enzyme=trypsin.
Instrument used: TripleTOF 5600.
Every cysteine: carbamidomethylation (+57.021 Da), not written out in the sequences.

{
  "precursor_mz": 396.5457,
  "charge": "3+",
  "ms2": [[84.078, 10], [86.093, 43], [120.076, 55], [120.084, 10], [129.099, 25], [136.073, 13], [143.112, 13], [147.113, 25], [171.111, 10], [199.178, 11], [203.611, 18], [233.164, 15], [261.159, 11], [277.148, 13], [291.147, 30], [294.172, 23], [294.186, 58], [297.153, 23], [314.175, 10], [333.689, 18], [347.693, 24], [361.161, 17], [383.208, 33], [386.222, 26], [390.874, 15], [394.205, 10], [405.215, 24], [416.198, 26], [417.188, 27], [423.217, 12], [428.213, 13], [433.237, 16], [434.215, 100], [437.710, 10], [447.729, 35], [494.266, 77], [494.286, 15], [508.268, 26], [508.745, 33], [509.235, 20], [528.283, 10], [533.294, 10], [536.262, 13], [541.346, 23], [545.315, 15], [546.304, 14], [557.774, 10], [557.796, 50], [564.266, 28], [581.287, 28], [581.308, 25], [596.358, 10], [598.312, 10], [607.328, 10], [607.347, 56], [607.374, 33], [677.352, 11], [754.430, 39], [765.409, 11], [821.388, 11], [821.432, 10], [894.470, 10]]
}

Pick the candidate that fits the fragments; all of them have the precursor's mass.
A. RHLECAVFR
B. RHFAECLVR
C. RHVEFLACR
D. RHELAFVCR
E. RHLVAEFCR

RHELAFVCR, option D.

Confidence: good, 90%
Ions assigned: y4 2+ at 291.147, y6 2+ at 383.208, y3-NH3 at 417.188, y3 at 434.215, y7 2+ at 447.729, y4-NH3 at 564.266, y4 at 581.287, b5 at 607.328, y6 at 765.409